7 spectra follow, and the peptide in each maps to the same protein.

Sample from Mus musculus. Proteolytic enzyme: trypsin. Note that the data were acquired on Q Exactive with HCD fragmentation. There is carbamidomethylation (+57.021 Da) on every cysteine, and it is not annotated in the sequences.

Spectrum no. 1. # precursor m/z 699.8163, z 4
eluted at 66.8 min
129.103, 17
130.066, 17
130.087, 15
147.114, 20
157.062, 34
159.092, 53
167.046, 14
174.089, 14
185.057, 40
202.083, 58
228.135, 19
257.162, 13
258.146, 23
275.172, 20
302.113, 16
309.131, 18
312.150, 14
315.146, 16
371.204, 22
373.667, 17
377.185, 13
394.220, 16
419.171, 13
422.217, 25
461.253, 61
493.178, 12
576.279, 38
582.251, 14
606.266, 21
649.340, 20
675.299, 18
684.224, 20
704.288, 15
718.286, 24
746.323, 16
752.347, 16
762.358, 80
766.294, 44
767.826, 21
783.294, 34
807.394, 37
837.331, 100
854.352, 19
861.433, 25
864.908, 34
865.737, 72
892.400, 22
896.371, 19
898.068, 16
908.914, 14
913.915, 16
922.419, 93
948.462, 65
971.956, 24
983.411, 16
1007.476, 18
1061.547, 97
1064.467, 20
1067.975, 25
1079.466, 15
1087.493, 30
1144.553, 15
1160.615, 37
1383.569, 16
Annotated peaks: 147.114 (y1); 275.172 (y2); 461.253 (y3); 576.279 (y4); 762.358 (y5); 861.433 (y6); 948.462 (y7); 1061.547 (y8); 1160.615 (y9); 649.340 (y10^2); 807.394 (y13^2); 864.908 (y14^2); 922.419 (y15^2); 971.956 (y16^2); 1007.476 (y17^2); 1087.493 (y18^2); 865.737 (y23^3); 202.083 (b2); 312.150 (b7^2); 129.103 (y1-18); 130.087 (y1-17); 257.162 (y2-18); 258.146 (y2-17); 422.217 (y6-18^2); 913.915 (y15-17^2); 185.057 (b2-17); 493.178 (b6-17); 606.266 (b7-17); 766.294 (b8-17); 837.331 (b9-17); 419.171 (b9-17^2); 174.089 (a2); 302.113 (WD internal); 309.131 (GGGH internal); 315.146 (WQ internal); 159.092 (imm W)
Assignment: SNGGGHLCAVDDSNDHVLSVWDWQK (99%)

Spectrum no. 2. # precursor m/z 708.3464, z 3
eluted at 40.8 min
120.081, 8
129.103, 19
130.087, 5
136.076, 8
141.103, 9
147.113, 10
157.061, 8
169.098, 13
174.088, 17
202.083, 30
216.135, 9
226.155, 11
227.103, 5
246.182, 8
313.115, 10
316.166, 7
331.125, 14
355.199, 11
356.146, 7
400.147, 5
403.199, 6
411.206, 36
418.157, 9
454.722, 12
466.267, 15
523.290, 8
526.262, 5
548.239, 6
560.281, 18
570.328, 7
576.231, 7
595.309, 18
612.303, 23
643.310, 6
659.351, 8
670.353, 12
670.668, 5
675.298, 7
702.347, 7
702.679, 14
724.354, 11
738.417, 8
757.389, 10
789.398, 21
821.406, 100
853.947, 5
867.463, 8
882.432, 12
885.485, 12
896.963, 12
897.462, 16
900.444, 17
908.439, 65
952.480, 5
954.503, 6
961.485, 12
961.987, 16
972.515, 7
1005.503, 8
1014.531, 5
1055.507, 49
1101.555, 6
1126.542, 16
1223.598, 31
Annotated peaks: 147.113 (y1); 246.182 (y2); 466.267 (y4); 595.309 (y5); 724.354 (y6); 821.406 (y7); 411.206 (y7^2); 908.439 (y8); 454.722 (y8^2); 1055.507 (y9); 1126.542 (y10); 1223.598 (y11); 612.303 (y11^2); 789.398 (y14^2); 896.963 (y16^2); 961.485 (y17^2); 202.083 (b2); 331.125 (b3); 418.157 (b4); 643.310 (b6); 900.444 (b8); 129.103 (y1-18); 130.087 (y1-17); 952.480 (y17-18^2); 313.115 (b3-18); 400.147 (b4-18); 882.432 (b8-18); 526.262 (b10-17^2); 174.088 (a2); 702.347 (precursor-18^3); 702.679 (precursor-17^3); 141.103 (PA-28 internal); 169.098 (PA internal); 216.135 (SK internal); 226.155 (KP internal); 227.103 (EP internal); 316.166 (PAF internal); 355.199 (PKE internal); 356.146 (PEE internal); 403.199 (PAFS internal); 523.290 (PKEPA internal); 576.231 (PEEGY internal); 670.353 (PKEPAF internal); 675.298 (PEEGYV internal); 120.081 (imm F); 136.076 (imm Y); 897.462 (y16^2 M+1); 961.987 (y17^2 M+1)
Assignment: NSESKPKEPAFSPEEGYVK (99%)

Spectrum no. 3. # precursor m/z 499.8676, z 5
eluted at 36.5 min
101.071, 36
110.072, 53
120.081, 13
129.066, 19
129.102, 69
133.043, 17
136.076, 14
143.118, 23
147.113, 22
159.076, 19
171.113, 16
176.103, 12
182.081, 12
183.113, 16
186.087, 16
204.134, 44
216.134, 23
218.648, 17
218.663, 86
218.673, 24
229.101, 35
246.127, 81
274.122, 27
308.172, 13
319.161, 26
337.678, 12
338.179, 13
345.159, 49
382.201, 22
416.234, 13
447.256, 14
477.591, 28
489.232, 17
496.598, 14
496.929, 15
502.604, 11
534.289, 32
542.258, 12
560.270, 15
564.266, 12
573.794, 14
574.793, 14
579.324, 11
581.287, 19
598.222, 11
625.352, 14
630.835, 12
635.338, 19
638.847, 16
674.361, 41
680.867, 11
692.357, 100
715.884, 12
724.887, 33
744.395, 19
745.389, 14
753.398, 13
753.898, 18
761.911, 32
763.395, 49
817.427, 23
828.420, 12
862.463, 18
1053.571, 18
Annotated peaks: 147.113 (y1); 204.134 (y2); 319.161 (y3); 447.256 (y4); 534.289 (y5); 635.338 (y6); 692.357 (y7); 763.395 (y8); 382.201 (y8^2); 862.463 (y9); 274.122 (b2); 345.159 (b3); 581.287 (b5); 638.847 (b11^2); 674.361 (b12^2); 724.887 (b13^2); 753.398 (b14^2); 502.604 (b14^3); 817.427 (b15^2); 129.102 (y1-18); 337.678 (y7-18^2); 745.389 (y8-18); 573.794 (b10-17^2); 715.884 (b13-18^2); 744.395 (b14-18^2); 133.043 (a1); 246.127 (a2); 129.066 (AG internal); 143.118 (AV-28 internal); 159.076 (TG internal); 171.113 (AV internal); 186.087 (GQ internal); 216.134 (SK internal); 308.172 (AVH internal); 101.071 (imm Q); 110.072 (imm H); 753.898 (b14^2 M+1)
Assignment: CLAVHPDRITIATGQVAGTSKDGK (99%)

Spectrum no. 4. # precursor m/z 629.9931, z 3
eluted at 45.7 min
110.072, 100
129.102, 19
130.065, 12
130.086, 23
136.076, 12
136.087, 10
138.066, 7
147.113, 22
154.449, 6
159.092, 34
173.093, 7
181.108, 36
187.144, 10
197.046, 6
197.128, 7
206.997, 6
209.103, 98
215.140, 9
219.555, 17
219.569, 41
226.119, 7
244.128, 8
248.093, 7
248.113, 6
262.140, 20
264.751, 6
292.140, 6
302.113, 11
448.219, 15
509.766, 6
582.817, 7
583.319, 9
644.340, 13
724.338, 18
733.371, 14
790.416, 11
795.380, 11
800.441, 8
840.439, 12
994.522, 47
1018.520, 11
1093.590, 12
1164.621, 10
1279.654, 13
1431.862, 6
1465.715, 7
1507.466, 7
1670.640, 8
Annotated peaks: 147.113 (y1); 262.140 (y2); 448.219 (y3); 644.340 (y5); 800.441 (y6); 994.522 (y8); 1093.590 (y9); 1164.621 (y10); 582.817 (y10^2); 1279.654 (y11); 733.371 (y12^2); 840.439 (y14^2); 209.103 (b2); 724.338 (b6); 795.380 (b7); 129.102 (y1-18); 130.086 (y1-17); 244.128 (y2-18); 292.140 (b3-18); 181.108 (a2); 173.093 (AT internal); 187.144 (TL-28 internal); 197.128 (PV internal); 215.140 (TL internal); 302.113 (WD internal); 110.072 (imm H); 159.092 (imm W); 583.319 (y10^2 M+1)
Assignment: HATLWDAVGHRPVWDK (99%)

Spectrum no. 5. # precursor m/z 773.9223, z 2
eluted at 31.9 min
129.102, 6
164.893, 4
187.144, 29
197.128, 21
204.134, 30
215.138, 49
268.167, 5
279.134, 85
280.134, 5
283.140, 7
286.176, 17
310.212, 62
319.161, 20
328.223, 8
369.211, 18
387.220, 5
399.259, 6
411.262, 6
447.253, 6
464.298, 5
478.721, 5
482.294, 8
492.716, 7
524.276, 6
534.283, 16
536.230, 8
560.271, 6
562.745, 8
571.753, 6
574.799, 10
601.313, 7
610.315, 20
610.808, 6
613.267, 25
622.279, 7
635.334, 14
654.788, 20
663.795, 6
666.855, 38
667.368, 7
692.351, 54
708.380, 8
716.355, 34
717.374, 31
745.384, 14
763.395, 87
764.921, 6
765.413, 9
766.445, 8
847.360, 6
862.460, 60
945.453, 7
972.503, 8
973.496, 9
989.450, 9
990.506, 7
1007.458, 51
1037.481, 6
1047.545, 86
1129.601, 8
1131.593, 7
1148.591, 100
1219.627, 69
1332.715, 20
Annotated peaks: 204.134 (y2); 319.161 (y3); 447.253 (y4); 534.283 (y5); 635.334 (y6); 692.351 (y7); 763.395 (y8); 862.460 (y9); 990.506 (y10); 1047.545 (y11); 524.276 (y11^2); 1148.591 (y12); 574.799 (y12^2); 1219.627 (y13); 610.315 (y13^2); 1332.715 (y14); 666.855 (y14^2); 717.374 (y15^2); 215.138 (b2); 328.223 (b3); 399.259 (b4); 129.102 (y1-18); 745.384 (y8-18); 972.503 (y10-18); 973.496 (y10-17); 601.313 (y13-18^2); 708.380 (y15-18^2); 197.128 (b2-18); 310.212 (b3-18); 482.294 (b5-18); 667.368 (b7-18); 766.445 (b8-18); 187.144 (a2); 764.921 (precursor-18^2); 765.413 (precursor-17^2); 268.167 (TIA-18 internal); 286.176 (TIA internal); 387.220 (TIAT internal)
Assignment: ITIATGQVAGTSKDGK (99%)

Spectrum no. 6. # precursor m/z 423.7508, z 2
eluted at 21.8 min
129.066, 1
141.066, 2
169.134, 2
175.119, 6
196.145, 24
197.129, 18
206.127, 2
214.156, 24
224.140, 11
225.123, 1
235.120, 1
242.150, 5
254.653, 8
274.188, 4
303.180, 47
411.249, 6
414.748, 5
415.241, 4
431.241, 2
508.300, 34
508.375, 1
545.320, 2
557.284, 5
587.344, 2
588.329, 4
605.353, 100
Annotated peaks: 175.119 (y1); 274.188 (y2); 411.249 (y3); 508.300 (y4); 254.653 (y4^2); 605.353 (y5); 303.180 (y5^2); 242.150 (b2); 588.329 (y5-17); 224.140 (b2-18); 225.123 (b2-17); 214.156 (a2); 414.748 (precursor-18^2); 415.241 (precursor-17^2); 235.120 (PH internal); 431.241 (PPHV internal)
Assignment: QLPPHVR (99%)

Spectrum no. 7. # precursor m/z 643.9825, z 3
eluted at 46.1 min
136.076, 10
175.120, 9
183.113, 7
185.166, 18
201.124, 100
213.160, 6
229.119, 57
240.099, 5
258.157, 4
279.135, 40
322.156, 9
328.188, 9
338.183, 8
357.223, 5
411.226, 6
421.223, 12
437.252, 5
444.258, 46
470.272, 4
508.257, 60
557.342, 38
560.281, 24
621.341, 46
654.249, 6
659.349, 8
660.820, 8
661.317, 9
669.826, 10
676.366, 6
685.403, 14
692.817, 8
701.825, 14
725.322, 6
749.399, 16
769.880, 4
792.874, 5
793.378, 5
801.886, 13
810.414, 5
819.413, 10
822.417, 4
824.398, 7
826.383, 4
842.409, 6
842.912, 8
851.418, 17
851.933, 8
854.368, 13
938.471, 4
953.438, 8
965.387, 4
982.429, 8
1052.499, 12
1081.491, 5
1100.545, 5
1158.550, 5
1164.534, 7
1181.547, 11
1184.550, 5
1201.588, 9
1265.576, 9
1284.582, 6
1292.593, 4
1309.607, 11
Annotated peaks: 175.120 (y1); 322.156 (y2); 421.223 (y3); 508.257 (y4); 621.341 (y5); 749.399 (y6); 1164.534 (y10); 1265.576 (y11); 701.825 (y12^2); 801.886 (y14^2); 851.418 (y15^2); 229.119 (b2); 328.188 (b3); 1052.499 (b10); 1181.547 (b11); 1309.607 (b12); 258.157 (y2-64); 357.223 (y3-64); 444.258 (y4-64); 557.342 (y5-64); 685.403 (y6-64); 1201.588 (y11-64); 669.826 (y12-64^2); 692.817 (y12-18^2); 769.880 (y14-64^2); 792.874 (y14-18^2); 793.378 (y14-17^2); 819.413 (y15-64^2); 842.409 (y15-18^2); 842.912 (y15-17^2); 411.226 (b4-18); 201.124 (a2); 185.166 (LV-28 internal); 213.160 (LV internal); 338.183 (TVH internal); 437.252 (VTVH internal)
Assignment: DLVTVHTDGNEQLSVM[Oxidation]R (85%); or DLVSIHTDGNEQLSVM[Oxidation]R (10%)
The evidence is split between these peptides.

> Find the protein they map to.
Echinoderm microtubule-associated protein-like 1 (Eml1, Q05BC3).

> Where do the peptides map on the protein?
NSESKPKEPAFSPEEGYVK (169-187), CLAVHPDRITIATGQVAGTSKDGK (275-298), ITIATGQVAGTSKDGK (283-298), QLPPHVR (299-305), SNGGGHLCAVDDSNDHVLSVWDWQK (335-359), HATLWDAVGHRPVWDK (565-580), DLVTVHTDGNEQLSVMR (616-632).

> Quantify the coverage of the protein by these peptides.
108 of the 814 residues, or 13%.